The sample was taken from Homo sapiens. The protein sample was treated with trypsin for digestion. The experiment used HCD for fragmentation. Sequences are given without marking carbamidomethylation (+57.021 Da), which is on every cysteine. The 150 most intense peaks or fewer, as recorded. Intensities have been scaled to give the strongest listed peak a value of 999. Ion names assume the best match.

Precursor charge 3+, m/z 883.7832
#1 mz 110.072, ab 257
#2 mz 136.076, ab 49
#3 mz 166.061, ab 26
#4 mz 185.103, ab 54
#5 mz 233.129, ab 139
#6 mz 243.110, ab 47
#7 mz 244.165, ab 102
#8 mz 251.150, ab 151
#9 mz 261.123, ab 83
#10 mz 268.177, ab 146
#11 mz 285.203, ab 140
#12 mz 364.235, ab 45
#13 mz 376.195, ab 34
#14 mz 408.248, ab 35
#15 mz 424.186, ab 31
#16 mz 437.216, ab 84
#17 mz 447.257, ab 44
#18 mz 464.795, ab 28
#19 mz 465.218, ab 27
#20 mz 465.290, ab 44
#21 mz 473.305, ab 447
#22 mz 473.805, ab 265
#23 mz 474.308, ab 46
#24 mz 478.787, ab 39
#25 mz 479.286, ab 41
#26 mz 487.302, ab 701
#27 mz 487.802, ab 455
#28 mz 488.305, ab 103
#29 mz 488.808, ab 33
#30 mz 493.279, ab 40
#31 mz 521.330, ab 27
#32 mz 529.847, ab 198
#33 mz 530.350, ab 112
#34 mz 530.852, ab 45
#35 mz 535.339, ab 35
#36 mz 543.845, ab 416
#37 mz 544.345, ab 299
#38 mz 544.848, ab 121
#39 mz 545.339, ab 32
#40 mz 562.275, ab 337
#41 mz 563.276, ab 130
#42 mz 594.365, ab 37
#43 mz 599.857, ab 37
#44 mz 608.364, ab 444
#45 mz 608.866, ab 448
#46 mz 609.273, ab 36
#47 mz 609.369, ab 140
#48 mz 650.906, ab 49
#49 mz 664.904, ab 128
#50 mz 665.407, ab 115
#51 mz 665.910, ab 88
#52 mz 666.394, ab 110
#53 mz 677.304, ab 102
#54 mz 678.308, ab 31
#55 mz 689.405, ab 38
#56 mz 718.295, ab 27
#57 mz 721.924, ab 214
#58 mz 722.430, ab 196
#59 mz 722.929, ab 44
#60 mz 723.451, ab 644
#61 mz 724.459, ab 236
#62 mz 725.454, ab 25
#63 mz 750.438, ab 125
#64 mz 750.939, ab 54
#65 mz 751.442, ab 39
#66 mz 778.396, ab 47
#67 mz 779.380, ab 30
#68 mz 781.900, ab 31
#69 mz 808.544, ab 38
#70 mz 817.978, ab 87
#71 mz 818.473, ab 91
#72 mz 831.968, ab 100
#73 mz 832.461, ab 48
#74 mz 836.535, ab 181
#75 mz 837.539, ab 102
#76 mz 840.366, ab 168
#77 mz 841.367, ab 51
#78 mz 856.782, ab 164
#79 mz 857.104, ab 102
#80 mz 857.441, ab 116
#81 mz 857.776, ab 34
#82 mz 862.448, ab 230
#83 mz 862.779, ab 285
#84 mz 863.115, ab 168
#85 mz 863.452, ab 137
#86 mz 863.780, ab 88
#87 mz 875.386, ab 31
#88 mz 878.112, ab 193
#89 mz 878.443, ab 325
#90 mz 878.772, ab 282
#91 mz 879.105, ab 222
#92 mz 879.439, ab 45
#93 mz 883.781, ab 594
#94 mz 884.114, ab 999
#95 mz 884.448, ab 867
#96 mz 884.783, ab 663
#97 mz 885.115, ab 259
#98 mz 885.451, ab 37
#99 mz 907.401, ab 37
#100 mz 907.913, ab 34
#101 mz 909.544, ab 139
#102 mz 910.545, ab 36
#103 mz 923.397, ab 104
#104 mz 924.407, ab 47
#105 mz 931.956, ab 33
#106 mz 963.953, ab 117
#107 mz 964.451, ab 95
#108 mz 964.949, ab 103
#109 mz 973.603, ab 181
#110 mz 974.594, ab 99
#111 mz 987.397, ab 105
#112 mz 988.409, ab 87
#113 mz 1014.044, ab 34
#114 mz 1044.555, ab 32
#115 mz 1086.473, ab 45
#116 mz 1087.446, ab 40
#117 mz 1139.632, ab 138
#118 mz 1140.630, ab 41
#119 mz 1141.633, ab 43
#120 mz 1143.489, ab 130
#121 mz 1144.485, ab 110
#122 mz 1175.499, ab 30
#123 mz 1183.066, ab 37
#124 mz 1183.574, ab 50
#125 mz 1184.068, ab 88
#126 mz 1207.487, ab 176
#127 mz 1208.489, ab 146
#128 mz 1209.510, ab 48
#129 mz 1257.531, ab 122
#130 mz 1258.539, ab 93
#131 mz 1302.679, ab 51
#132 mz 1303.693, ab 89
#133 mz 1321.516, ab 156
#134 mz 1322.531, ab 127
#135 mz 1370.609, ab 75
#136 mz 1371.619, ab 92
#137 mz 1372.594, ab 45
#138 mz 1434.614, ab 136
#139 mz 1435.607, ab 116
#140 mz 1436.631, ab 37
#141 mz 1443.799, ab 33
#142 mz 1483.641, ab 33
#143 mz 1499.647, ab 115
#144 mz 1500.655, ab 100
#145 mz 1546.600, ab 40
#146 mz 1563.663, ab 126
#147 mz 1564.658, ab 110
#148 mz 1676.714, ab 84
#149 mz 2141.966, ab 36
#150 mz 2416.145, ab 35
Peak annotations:
376.195	y3 +NSR
562.275	y4 +W
677.304	y5 +D
840.366	y6 +Y
987.397	y7 +M(ox)
1207.487	y9 +GY
1321.516	y10 +N
1434.614	y11 +L
1563.663	y12 +E
1676.714	y13 +I
907.401	y14(2+) +H
963.953	y15(2+) +L
1183.066	y19(2+)
285.203	b2 +KR
723.451	b6
836.535	b7 +L
973.603	b8 +H
487.302	b8(2+)
543.845	b9(2+) +I
608.364	b10(2+) +E
664.904	b11(2+) +L
721.924	b12(2+) +N
750.438	b13(2+) +G
831.968	b14(2+) +Y
923.397	y7-CH4SO
1143.489	y9-CH4SO
1257.531	y10-CH4SO
1370.609	y11-CH4SO
1499.647	y12-CH4SO
268.177	b2-NH3
478.787	b8-NH3(2+)
599.857	b10-NH3(2+)
808.544	a7
862.448	prec-CH4SO(3+)
878.112	prec-NH3(3+)
883.781	prec(3+)
251.150	internal LH
364.235	internal LHI
493.279	internal LHIE
110.072	immonium H
136.076	immonium Y
479.286	b8-NH3(2+) iso1
487.802	b8(2+) iso1
488.305	b8(2+) iso2
488.808	b8(2+) iso3
544.345	b9(2+) iso1
544.848	b9(2+) iso2
563.276	y4 iso1
608.866	b10(2+) iso1
609.369	b10(2+) iso2
665.407	b11(2+) iso1
665.910	b11(2+) iso2
678.308	y5 iso1
722.430	b12(2+) iso1
722.929	b12(2+) iso2
724.459	b6 iso1
750.939	b13(2+) iso1
751.442	b13(2+) iso2
837.539	b7 iso1
841.367	y6 iso1
862.779	prec-CH4SO(3+) iso1
863.115	prec-CH4SO(3+) iso2
863.452	prec-CH4SO(3+) iso3
878.443	prec-NH3(3+) iso1
878.772	prec-NH3(3+) iso2
879.105	prec-NH3(3+) iso3
884.114	prec(3+) iso1
884.448	prec(3+) iso2
884.783	prec(3+) iso3
924.407	y7-CH4SO iso1
964.451	y15(2+) iso1
964.949	y15(2+) iso2
1144.485	y9-CH4SO iso1
1183.574	y19(2+) iso1
1184.068	y19(2+) iso2
1208.489	y9 iso1
1258.539	y10-CH4SO iso1
1371.619	y11-CH4SO iso1
1435.607	y11 iso1
1500.655	y12-CH4SO iso1
1564.658	y12 iso1
Peptide call: KRPLLDLHIELNGYM(ox)YDWNSR [0.99]
Modifications: oxidation on M15
Molecular formula: C119H181N33O34S
Precursor error: +4.1 ppm
Share of listed intensity explained: 76%
Cleavages seen: 14 of 20
Source protein: CASP8 and FADD-like apoptosis regulator (CFLAR, O15519)
Position in protein: 436-456